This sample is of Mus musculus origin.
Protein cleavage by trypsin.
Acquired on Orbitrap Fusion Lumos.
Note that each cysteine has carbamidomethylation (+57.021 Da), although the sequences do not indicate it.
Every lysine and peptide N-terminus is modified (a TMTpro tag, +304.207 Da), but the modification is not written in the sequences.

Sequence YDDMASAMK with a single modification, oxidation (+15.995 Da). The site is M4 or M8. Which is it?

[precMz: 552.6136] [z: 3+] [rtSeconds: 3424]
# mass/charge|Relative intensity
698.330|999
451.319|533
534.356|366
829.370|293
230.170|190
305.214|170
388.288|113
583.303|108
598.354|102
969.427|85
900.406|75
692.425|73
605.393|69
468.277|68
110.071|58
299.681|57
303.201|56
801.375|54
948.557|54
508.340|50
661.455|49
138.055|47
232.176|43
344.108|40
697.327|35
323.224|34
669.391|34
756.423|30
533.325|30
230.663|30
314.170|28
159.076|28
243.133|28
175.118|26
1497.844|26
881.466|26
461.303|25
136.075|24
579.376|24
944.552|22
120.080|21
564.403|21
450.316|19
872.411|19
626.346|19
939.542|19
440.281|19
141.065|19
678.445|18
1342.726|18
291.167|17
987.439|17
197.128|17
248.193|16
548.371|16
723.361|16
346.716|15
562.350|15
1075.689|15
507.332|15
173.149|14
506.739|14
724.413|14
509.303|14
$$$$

Evidence: y2 at 598.354, b4 at 829.370 and b5 at 900.406. Fits M8. Does not fit M4. The residue carrying it is M8: YDDMASAM(ox)K.

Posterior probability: 0.99
Labelled peaks:
451.319	y1 +K
598.354	y2 +M(ox)
299.681	y2^2+
669.391	y3 +A
756.423	y4 +S
468.277	b1 +Y
583.303	b2 +D
698.330	b3 +D
829.370	b4 +M
900.406	b5 +A
987.439	b6 +S
534.356	y2-CH4SO
291.167	y2-NH3^2+
605.393	y3-CH4SO
692.425	y4-CH4SO
969.427	b6-H2O
440.281	a1
801.375	a4
872.411	a5
141.065	AS-H2O internal
159.076	AS internal
136.075	Y immonium
305.214	whole tag